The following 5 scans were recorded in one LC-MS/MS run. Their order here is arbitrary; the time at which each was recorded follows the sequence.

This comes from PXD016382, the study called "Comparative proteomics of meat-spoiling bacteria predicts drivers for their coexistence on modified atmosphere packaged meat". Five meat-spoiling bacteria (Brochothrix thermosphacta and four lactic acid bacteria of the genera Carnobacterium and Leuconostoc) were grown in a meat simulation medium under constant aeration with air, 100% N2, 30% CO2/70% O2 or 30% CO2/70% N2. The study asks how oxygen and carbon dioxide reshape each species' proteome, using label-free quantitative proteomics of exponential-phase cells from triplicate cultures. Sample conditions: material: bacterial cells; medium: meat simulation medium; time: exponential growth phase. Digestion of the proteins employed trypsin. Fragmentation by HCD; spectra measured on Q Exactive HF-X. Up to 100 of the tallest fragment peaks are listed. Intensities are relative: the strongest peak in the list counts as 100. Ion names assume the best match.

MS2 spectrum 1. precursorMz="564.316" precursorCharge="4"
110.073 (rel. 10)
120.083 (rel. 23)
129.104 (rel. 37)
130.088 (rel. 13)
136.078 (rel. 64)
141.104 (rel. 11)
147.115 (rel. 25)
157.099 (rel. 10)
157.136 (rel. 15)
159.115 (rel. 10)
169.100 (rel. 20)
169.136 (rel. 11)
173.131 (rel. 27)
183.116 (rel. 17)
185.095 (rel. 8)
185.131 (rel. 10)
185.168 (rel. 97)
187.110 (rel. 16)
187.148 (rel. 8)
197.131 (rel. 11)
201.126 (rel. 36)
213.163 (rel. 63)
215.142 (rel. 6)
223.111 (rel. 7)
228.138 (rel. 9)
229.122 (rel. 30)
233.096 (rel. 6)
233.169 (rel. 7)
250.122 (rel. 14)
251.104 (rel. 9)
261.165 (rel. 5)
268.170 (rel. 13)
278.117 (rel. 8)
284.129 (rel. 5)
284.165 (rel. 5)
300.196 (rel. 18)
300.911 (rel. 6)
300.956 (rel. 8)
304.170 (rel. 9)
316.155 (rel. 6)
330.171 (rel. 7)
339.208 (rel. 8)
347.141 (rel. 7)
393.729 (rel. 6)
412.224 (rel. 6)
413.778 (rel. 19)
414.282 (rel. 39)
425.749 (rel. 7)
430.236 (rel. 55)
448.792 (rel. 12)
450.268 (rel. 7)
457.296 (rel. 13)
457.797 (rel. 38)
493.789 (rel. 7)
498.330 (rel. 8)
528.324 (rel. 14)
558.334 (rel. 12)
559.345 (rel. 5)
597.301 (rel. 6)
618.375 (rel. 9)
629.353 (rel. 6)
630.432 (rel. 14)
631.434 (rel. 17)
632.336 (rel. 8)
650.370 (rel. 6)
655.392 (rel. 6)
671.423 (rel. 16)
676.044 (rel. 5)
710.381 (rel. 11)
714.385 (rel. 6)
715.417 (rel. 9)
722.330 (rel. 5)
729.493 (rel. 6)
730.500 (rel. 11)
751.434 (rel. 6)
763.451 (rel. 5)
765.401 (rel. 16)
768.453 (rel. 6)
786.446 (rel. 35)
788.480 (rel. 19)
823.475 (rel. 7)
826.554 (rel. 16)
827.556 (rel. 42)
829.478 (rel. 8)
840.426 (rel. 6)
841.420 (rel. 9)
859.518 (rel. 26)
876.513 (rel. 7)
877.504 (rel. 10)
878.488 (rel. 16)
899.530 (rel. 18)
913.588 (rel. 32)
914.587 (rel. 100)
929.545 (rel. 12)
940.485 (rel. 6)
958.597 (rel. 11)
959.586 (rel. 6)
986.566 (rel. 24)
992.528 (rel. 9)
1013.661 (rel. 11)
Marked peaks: 110.073 imm. H, 129.104 y1-18, 130.088 y1-17, 136.078 imm. Y, 147.115 y1, 201.126 a2, 229.122 b2, 284.129 internal-PGE, 316.155 y3-17, 330.171 b3, 393.729 y7(2+), 412.224 y4-18, 430.236 y4, 450.268 y8(2+), 493.789 y9(2+), 558.334 y5, 632.336 y11(2+), 671.423 y6, 676.044 y18(3+), 714.385 y19(3+), 765.401 b7, 786.446 y7, 878.488 b8, 899.530 y8, 986.566 y9
Putative IDs:
  LDTLAHNLINYSIDLKPGEK (confident)
Looks chimeric with: IVSPVTGVLIK (2+), giving 213.163 b2, 300.196 b3, 630.432 y6, 729.493 y7, 826.554 y8, 913.588 y9
Recorded at 52.6 min

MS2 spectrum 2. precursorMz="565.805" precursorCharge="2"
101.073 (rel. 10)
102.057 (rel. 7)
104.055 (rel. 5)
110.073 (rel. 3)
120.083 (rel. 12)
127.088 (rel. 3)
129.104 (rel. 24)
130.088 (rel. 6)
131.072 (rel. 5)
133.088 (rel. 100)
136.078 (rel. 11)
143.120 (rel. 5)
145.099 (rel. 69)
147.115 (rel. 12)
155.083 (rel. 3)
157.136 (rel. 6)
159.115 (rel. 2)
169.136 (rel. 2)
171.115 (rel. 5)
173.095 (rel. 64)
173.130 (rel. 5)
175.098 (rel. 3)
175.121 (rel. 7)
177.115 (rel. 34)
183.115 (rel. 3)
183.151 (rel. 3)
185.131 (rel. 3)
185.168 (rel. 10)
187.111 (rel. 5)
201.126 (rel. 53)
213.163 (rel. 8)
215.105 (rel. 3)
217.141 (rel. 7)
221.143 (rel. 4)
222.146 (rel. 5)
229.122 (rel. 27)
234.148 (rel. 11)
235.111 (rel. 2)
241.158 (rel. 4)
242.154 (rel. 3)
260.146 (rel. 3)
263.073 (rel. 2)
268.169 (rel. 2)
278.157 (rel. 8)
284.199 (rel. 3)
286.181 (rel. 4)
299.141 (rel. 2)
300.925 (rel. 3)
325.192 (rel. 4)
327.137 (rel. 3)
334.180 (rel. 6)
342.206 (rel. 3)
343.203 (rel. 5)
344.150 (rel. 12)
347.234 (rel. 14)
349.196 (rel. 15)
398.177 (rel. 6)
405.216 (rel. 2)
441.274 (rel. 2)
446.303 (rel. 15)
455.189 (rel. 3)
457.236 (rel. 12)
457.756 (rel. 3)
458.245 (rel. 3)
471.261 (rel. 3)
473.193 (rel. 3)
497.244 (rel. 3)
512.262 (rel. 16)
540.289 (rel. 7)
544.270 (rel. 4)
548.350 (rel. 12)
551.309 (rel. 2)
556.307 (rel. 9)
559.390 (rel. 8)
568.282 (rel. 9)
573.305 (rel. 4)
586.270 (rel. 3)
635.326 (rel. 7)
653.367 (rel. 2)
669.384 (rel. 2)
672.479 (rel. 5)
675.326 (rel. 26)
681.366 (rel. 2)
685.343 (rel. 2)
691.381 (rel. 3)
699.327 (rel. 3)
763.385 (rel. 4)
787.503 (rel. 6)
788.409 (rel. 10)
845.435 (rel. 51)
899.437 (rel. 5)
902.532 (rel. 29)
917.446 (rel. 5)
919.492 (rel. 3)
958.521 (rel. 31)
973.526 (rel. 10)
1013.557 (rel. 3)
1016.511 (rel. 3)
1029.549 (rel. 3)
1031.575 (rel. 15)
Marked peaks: 104.055 imm. M, 129.104 y1-18, 130.088 y1-17, 136.078 imm. Y, 145.099 a2, 147.115 y1, 155.083 b2-18, 173.095 b2, 242.154 internal-ALG, 260.146 y2-18, 268.169 b3-18, 278.157 y2, 284.199 internal-LGI, 286.181 b3, 325.192 b4-18, 334.180 internal-GIY, 343.203 b4, 349.196 y3, 398.177 internal-YYA, 497.244 internal-GIYY, 512.262 y4, 675.326 y5, 788.409 y6, 845.435 y7, 958.521 y8, 1029.549 y9
Putative IDs:
  TALGIYYAMK (confident)
Looks chimeric with: VEDDLIVLSK (2+), giving 229.122 b2, 234.148 y2, 344.150 b3, 347.234 y3, 446.303 y4, 559.390 y5, 672.479 y6, 787.503 y7, 902.532 y8, 1031.575 y9
Recorded at 49.5 min

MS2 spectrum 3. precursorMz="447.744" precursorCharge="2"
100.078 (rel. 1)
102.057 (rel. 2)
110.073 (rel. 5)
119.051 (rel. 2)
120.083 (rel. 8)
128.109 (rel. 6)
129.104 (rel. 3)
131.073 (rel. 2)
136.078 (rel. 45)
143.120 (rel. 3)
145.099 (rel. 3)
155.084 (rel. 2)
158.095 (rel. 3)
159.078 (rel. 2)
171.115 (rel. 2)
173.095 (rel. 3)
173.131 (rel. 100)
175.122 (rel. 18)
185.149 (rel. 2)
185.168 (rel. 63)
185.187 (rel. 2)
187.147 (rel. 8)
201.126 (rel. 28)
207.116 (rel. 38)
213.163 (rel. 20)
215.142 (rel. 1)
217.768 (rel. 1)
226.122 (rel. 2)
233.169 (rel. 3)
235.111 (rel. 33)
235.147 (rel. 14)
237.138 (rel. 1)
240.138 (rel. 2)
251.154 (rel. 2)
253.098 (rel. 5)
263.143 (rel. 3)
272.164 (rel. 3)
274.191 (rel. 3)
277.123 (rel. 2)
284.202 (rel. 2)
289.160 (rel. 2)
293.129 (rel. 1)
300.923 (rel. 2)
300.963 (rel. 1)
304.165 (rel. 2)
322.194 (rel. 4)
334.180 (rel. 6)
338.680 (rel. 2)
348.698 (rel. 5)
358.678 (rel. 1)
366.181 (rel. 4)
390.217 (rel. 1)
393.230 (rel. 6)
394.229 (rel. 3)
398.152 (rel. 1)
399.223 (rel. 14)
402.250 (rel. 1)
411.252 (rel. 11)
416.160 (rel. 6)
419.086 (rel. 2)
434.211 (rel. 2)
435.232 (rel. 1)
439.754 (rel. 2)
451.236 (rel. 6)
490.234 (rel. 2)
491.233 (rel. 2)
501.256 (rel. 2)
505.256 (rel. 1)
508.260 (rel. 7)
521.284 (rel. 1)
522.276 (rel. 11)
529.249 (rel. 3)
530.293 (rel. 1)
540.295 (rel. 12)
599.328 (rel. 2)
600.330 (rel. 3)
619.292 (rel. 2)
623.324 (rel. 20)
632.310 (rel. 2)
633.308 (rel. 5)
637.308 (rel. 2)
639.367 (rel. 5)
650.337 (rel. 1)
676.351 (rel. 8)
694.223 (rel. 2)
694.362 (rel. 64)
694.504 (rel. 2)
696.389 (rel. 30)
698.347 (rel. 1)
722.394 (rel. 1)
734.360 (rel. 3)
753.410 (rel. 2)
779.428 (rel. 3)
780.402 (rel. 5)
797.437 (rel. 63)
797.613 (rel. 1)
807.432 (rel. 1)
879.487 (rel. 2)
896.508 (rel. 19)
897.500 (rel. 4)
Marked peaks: 102.057 imm. E, 120.083 imm. F, 158.095 y1-17, 173.131 a2, 175.122 y1, 201.126 b2, 272.164 b3, 304.165 y2, 338.680 y6-18(2+), 434.211 y3-17, 451.236 y3, 522.276 y4, 623.324 y5, 676.351 y6-18, 694.362 y6
Putative IDs:
  SIATAFER (confident)
Looks chimeric with: LVAYVTGVEHVR (3+), giving 213.163 b2, 274.191 y2, 284.202 b3, 411.252 y3, 540.295 y4, 639.367 y5, 696.389 y6, 797.437 y7, 896.508 y8
Recorded at 39.9 min

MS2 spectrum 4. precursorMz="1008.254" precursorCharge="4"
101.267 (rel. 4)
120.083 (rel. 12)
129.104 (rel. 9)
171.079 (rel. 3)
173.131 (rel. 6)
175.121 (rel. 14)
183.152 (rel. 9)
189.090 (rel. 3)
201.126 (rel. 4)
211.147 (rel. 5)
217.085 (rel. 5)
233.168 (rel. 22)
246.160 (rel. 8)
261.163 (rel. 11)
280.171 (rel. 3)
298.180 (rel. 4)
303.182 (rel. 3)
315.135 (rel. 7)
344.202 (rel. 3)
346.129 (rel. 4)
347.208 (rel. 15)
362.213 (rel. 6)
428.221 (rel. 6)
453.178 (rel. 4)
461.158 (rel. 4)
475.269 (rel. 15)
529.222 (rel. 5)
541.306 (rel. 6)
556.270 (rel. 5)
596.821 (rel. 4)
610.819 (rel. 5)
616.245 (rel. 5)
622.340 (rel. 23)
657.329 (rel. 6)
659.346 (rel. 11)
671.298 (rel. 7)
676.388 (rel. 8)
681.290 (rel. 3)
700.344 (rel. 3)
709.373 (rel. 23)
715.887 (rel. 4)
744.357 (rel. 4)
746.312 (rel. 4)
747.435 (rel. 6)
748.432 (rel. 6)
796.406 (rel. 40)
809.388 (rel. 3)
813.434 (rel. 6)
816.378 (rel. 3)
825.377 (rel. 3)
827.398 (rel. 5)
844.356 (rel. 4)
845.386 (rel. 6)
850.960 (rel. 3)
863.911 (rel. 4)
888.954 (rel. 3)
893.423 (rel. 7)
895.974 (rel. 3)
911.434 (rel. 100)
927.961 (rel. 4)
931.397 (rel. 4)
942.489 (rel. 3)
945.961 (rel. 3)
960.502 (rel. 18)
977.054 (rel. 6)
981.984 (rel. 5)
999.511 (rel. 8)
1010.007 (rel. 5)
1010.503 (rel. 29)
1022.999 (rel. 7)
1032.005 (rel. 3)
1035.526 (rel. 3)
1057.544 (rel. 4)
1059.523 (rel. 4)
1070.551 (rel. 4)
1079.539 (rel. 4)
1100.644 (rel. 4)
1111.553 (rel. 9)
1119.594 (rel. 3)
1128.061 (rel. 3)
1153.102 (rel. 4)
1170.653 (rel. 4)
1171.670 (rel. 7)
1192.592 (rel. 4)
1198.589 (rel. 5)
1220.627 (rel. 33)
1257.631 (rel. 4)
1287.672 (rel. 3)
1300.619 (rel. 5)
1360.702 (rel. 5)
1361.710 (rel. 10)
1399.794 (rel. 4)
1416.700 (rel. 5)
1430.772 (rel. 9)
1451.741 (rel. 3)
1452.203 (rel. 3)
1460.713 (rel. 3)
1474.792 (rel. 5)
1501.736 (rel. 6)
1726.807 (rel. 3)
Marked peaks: 120.083 imm. F, 171.079 internal-TS-18, 173.131 internal-LS-28, 175.121 y1, 183.152 internal-PI-28, 189.090 internal-TS, 201.126 internal-LS, 211.147 internal-PI, 217.085 internal-SE, 233.168 a2, 246.160 y2, 261.163 b2, 280.171 internal-PIS-18, 298.180 internal-PIS, 344.202 b3-18, 346.129 internal-SEE, 347.208 y3, 362.213 b3, 461.158 internal-SEED, 475.269 y4, 556.270 internal-PISEE, 610.819 b10(2+), 622.340 y5, 659.346 b11(2+), 671.298 internal-PISEED, 709.373 y6, 715.887 b12(2+), 796.406 y7, 813.434 b7, 863.911 y17(2+), 893.423 y8-18, 911.434 y8, 927.961 y18(2+), 942.489 b8-18, 945.961 b16(2+), 960.502 b8, 1010.503 y9, 1022.999 b18-18(2+), 1032.005 b18(2+), 1070.551 y21(2+), 1079.539 b19-18(2+), 1111.553 y10, 1128.061 y22(2+), 1198.589 y11, 1220.627 b10, 1300.619 y25(2+), 1416.700 b26(2+), 1430.772 b12, 1501.736 b28-18(2+), 1726.807 y17
Putative IDs:
  FITLSNHFPYPISEEDATIKPATSGDSTVDSSFQTAR (confident)
Looks chimeric with: AQDILINQDAAIAPIYQR (2+), giving 303.182 y2, 315.135 b3, 428.221 b4, 541.306 b5, 676.388 y5
Recorded at 54.1 min

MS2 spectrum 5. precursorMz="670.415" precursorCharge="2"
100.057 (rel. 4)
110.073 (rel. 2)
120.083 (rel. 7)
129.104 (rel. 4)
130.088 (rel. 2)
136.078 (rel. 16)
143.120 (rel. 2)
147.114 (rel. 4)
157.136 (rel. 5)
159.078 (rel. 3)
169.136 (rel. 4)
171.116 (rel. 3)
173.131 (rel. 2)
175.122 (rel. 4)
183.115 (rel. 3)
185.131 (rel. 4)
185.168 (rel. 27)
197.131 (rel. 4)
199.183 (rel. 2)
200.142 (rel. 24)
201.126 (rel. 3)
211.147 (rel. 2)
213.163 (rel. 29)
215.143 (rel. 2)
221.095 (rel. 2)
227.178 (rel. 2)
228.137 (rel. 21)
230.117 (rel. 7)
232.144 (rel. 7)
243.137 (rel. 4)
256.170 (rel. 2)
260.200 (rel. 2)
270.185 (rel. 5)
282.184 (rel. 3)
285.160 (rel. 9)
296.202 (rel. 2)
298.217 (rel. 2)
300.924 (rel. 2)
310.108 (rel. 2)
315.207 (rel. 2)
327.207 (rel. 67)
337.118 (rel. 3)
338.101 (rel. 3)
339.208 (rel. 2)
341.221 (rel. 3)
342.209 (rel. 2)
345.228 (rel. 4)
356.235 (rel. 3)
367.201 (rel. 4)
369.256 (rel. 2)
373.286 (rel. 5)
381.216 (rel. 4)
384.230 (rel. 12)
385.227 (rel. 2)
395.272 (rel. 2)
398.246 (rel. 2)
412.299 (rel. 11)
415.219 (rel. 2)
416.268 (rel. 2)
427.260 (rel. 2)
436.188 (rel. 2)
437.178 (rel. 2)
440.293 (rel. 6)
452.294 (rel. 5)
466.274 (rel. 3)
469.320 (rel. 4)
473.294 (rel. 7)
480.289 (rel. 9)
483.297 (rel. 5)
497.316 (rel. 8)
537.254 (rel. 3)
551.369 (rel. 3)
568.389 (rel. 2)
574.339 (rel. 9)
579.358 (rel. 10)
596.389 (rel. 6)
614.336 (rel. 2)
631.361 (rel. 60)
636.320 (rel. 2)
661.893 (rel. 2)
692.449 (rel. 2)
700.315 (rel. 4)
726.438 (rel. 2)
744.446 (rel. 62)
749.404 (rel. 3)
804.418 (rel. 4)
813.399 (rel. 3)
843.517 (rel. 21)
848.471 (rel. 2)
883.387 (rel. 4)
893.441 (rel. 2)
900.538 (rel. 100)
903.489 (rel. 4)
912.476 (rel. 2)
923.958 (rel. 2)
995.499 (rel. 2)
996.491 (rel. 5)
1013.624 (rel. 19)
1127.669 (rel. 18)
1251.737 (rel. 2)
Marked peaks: 143.120 internal-IG-28, 157.136 internal-AI-28, 159.078 internal-GT, 171.116 internal-IG, 175.122 y1, 185.131 internal-AI, 185.168 a2, 200.142 internal-LN-28, 213.163 b2, 228.137 internal-LN, 230.117 internal-TGA, 232.144 y2, 270.185 internal-IGV, 285.160 internal-NIG, 327.207 b3, 341.221 internal-LNI, 345.228 y3, 384.230 internal-NIGV, 398.246 internal-LNIG, 412.299 a4, 416.268 y4, 440.293 b4, 469.320 a5, 473.294 y5, 480.289 b5-17, 497.316 b5, 568.389 a6, 574.339 y6, 579.358 b6-17, 596.389 b6, 614.336 y7-17, 631.361 y7, 692.449 b7-17, 726.438 y8-18, 744.446 y8, 843.517 y9, 900.538 y10, 1013.624 y11, 1127.669 y12
Putative IDs:
  VLNIGVIGTGAIGR (confident)
Recorded at 54.2 min